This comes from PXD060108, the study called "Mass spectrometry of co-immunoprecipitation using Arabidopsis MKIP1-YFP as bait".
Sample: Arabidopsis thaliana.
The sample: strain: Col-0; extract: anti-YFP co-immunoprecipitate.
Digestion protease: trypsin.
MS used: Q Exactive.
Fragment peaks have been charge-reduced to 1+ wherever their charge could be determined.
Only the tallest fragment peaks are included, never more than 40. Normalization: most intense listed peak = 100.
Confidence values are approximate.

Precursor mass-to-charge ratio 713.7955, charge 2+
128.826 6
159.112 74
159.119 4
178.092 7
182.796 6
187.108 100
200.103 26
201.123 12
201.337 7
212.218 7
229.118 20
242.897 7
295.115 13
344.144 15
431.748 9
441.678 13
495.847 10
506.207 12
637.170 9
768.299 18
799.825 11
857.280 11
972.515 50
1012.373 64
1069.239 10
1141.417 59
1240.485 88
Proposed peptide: SVVEDEFDDDEK, 0.90
Theoretical neutral mass: 1425.5783 Da; Mass error: -1.3 ppm; Matched intensity: 69%; Cleavages seen: 5 of 11; Residues whose order the peaks leave open: S1-V2, D5-E6, F7-D8, D9-K12
Peak identities: 506.207 is y4, 768.299 is y6, 1012.373 is y8, 1141.417 is y9, 1240.485 is y10, 187.108 is b2, 159.112 is a2, 201.123 is int. VE-CO, 229.118 is int. VE, 344.144 is int. VED